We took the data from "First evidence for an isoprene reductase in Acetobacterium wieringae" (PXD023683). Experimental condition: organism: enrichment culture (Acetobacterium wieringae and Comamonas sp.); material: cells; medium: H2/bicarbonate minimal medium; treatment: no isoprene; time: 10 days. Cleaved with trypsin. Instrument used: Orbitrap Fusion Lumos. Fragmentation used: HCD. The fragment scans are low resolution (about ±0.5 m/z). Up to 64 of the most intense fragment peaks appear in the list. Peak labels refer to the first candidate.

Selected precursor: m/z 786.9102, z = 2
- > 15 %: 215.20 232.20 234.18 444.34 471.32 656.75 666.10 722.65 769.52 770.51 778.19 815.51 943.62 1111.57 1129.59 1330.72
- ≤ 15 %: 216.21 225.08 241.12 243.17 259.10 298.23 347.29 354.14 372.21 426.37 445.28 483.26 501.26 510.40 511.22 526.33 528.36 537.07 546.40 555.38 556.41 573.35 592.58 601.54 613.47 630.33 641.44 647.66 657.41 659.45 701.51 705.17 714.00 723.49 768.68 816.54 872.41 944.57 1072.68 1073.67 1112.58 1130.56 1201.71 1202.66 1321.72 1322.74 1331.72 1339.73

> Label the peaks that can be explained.
234.18 is y2 +SK, 347.29 is y3 +L, 444.34 is y4 +P, 573.35 is y5 +E, 701.51 is y6 +K, 815.51 is y7 +N, 943.62 is y8 +K, 1072.68 is y9 +E, 537.07 is y9(2+), 1201.71 is y10 +E, 601.54 is y10(2+), 1330.72 is y11 +E, 666.10 is y11(2+), 722.65 is y12(2+) +I, 243.17 is b2 +EI, 372.21 is b3 +E, 501.26 is b4 +E, 630.33 is b5 +E, 872.41 is b7 +KN, 1129.59 is b9 +KE, 1339.73 is b11 +PL, 426.37 is y4-H2O, 555.38 is y5-H2O, 225.08 is b2-H2O, 354.14 is b3-H2O, 483.26 is b4-H2O, 1111.57 is b9-H2O, 1321.72 is b11-H2O, 215.20 is a2, 556.41 is y5-NH3 or b9-H2O(2+), 778.19 is p-H2O(2+), 445.28 is y4+i, 816.54 is y7+i, 944.57 is y8+i, 1073.67 is y9+i, 1130.56 is b9+i, 1202.66 is y10+i, 1331.72 is y11+i

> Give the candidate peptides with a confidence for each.
1) EIEEEKNKEPLSK (99%)

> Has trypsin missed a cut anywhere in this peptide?
Missed after K6 and K8; count 2.